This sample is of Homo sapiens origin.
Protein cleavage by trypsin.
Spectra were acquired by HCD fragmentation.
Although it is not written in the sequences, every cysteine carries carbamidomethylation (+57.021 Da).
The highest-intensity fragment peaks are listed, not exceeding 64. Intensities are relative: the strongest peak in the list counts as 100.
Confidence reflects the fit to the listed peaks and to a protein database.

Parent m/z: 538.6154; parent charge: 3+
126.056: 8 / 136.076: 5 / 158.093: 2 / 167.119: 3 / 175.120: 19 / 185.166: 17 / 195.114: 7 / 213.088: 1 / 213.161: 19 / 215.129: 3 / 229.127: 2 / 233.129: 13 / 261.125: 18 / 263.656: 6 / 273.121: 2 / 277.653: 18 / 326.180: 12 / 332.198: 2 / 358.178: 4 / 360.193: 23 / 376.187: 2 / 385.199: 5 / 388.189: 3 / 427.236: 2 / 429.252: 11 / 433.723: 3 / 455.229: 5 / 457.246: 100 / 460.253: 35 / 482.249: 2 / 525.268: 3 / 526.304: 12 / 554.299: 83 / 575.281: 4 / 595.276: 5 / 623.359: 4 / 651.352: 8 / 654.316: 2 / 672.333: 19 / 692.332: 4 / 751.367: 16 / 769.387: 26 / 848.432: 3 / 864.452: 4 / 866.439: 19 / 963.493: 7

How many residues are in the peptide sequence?
Its length is 15 residues.

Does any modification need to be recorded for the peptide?
No, none.

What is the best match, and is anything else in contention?
PYVPPPPPPPDGLDR
Assignment confidence: 99%
Alternative assignments: none

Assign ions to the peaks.
136.076 immonium Y, 158.093 y1-NH3, 167.119 PP-CO internal, 175.120 y1, 195.114 PP internal, 213.088 PD internal, 233.129 a2, 261.125 b2, 273.121 y2-NH3, 332.198 a3, 360.193 b3, 385.199 y7++, 429.252 a4, 433.723 y8++, 457.246 b4, 460.253 y4, 482.249 y9++, 526.304 a5, 554.299 b5, 575.281 y5, 595.276 PPDGLD internal, 623.359 a6, 651.352 b6, 672.333 y6, 769.387 y7, 848.432 y8-H2O, 866.439 y8, 963.493 y9

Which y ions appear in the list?
y1, y4, y5, y6, y7, y8 and y9.

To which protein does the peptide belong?
Lysyl oxidase homolog 1 (LOXL1, Q08397), residues 258 to 272.

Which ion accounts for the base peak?
m/z 457.246 is identified as b4, representing the first 4 residues (PYVP), charge 1+.

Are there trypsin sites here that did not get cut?
None were missed.